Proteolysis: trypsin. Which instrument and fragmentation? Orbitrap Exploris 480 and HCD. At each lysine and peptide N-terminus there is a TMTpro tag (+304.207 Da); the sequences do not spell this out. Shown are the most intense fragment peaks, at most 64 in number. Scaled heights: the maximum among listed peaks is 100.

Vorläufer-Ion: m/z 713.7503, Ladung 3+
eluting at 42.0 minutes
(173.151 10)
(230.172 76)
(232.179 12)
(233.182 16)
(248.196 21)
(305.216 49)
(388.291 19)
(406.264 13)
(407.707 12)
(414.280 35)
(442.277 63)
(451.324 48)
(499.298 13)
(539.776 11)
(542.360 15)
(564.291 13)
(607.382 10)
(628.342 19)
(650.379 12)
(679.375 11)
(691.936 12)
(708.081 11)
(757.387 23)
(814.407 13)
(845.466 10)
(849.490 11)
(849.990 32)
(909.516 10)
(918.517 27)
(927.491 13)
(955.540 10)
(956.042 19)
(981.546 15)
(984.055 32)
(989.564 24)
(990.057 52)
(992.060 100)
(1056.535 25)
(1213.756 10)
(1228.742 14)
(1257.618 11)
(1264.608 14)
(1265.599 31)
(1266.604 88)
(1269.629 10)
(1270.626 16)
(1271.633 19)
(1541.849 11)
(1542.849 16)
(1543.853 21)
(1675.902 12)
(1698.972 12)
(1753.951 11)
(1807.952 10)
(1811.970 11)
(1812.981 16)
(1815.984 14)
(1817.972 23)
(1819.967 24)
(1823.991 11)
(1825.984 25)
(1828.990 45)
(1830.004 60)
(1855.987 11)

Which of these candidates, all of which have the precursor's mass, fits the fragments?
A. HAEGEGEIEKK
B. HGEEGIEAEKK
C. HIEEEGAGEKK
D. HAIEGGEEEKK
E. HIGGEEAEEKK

B.

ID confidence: near certain, 99%
Identified fragments:
tag ion	305.216
b5++	407.707
a1	414.280
b1	442.277
y1	451.324
b2	499.298
y4++	542.360
b8++	564.291
b3	628.342
y7++	691.936
precursor-NH3+++	708.081
b4	757.387
b5	814.407
y10++	849.490
b6	927.491
b7	1056.535